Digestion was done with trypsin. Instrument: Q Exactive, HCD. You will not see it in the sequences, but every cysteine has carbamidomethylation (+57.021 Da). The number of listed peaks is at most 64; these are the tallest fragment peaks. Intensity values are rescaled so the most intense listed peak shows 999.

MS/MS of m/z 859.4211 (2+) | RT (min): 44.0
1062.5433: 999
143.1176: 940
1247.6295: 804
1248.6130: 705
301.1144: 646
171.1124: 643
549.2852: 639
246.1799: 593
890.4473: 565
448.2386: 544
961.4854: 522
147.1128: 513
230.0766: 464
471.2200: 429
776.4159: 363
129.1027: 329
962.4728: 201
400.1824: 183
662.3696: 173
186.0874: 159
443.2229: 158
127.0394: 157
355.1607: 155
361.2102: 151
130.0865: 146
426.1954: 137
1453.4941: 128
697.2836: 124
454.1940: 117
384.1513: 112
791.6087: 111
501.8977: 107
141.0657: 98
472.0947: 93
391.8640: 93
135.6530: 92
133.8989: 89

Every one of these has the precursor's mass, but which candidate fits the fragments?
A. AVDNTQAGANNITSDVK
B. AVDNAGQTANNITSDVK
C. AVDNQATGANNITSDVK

AVDNAGQTANNITSDVK, labeled B.

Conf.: near certain
Ion assignments: 147.11 is y1 | 246.18 is y2 | 361.21 is y3 | 448.24 is y4 | 549.29 is y5 | 662.37 is y6 | 776.42 is y7 | 890.45 is y8 | 961.49 is y9 | 1062.54 is y10 | 1247.63 is y12 | 171.11 is b2 | 400.18 is b4 | 471.22 is b5 | 129.10 is y1-H2O | 130.09 is y1-NH3 | 454.19 is b5-NH3 | 143.12 is a2 | 443.22 is a5 | 186.09 is int. NA | 230.08 is int. DN | 301.11 is int. DNA